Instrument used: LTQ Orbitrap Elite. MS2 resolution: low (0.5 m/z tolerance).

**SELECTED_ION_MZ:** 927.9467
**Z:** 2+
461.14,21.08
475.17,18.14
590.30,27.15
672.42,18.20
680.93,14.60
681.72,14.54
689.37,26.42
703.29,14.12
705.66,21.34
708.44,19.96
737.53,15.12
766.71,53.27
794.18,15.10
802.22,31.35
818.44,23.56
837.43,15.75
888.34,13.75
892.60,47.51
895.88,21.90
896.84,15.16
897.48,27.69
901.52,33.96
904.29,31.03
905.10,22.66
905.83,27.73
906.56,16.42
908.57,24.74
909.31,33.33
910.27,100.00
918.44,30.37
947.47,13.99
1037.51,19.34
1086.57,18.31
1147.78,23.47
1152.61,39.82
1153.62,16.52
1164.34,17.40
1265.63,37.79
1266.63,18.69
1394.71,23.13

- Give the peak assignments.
  y5 708.44
y6 +E 837.43
y7 +A 908.57
y8 +E 1037.51
y9 +D 1152.61
y10 +L 1265.63
y11 +E 1394.71
y12^2 +H 766.71
b5 590.30
b6 +L 703.29
b7 +D 818.44
b8 +E 947.47
y9+i 1153.62
y10+i 1266.63

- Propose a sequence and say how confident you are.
  (-nh3)-QLVHELDEAEYQEIR
Reliability: 99%

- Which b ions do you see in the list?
  b5, b6, b7 and b8.

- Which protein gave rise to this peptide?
  Proteasome activator complex subunit 1 (Psme1, P97371), residues 199 to 213.

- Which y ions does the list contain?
  y5, y6, y7, y8, y9, y10, y11 and y12.

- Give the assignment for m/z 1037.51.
  m/z 1037.51 is due to y8, that is, the last 8 residues (EAEYQEIR), charge 1+.